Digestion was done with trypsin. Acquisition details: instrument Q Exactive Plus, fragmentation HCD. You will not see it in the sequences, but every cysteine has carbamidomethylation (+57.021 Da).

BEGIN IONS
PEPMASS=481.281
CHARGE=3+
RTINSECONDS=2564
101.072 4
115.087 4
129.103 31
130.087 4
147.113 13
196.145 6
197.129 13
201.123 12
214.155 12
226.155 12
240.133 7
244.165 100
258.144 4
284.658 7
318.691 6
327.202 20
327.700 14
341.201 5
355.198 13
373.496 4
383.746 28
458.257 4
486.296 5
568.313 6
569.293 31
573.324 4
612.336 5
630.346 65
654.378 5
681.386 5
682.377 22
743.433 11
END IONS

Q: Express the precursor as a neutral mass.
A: 1440.821 Da = 3 × (m/z − 1.00728).

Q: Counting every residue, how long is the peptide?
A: 13 amino acid residues.

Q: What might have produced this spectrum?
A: QLTKDILGSLEPK [almost certain]

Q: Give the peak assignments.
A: 244.165 [y2], 630.346 [y6], 569.293 [b5-NH3], 129.103 [y1-H2O], 682.377 [b6-NH3], 147.113 [y1], 355.198 [y3-H2O], 226.155 [y2-H2O], 214.155 [a2], 201.123 [int(SL)], 743.433 [y7], 240.133 [int(LGS-H2O)], 284.658 [b5-H2O++], 568.313 [b5-H2O], 681.386 [b6-H2O], 341.201 [b6-H2O++], 486.296 [y4], 612.336 [y6-H2O], 258.144 [int(LGS)], 573.324 [y5], 130.087 [y1-NH3], 101.072 [a1]

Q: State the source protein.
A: Methionine adenosyltransferase (metK, A0A0H3C5U2), residues 73 to 85.

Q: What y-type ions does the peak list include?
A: y1, y2, y4, y5, y6 and y7.